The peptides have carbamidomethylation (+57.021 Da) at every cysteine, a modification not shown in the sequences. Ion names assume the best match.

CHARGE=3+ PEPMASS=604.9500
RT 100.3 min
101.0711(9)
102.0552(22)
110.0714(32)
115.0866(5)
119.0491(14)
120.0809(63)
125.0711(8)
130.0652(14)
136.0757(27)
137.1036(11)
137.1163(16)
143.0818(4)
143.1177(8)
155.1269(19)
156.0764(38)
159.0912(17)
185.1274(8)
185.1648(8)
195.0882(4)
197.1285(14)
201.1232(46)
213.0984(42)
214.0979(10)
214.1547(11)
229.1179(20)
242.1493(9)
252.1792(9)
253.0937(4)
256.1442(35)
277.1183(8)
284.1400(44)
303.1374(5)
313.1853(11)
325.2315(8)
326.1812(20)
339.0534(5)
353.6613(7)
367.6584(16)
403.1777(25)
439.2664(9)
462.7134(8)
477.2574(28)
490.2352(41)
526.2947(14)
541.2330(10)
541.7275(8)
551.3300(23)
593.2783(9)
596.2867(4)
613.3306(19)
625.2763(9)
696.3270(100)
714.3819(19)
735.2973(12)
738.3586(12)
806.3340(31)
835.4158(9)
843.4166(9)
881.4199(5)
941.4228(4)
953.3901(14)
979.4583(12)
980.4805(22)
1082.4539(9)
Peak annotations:
y1 +H 156.0764
y2 +G 213.0984
y3 +I 326.1812
y4 +L 439.2664
y5 +S 526.2947
y6 +S 613.3306
y7 +T 714.3819
y8 +E 843.4166
b2 +QL 242.1493
y2-H2O 195.0882
b5-H2O²⁺ 303.1374
b6-NH3 735.2973
b6-H2O²⁺ 367.6584
b7-NH3 806.3340
b7-H2O²⁺ 403.1777
b8-NH3 953.3901
b9-NH3 1082.4539
b9-H2O²⁺ 541.2330
b9-NH3²⁺ 541.7275
a1 101.0711
a2 214.1547
Imm-E 102.0552
Imm-H 110.0714
Imm-F 120.0809
Best hit: QLEDHEAFETSSLIGH
Confidence: 0.99
PTMs: none; Chemical formula: C78H117N21O29; Precursor mass error: -2.4 ppm; Intensity explained: 40%; Neutral mass: 1811.828 Da

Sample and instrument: Taxonomy: Homo sapiens. The data were collected using HCD fragmentation.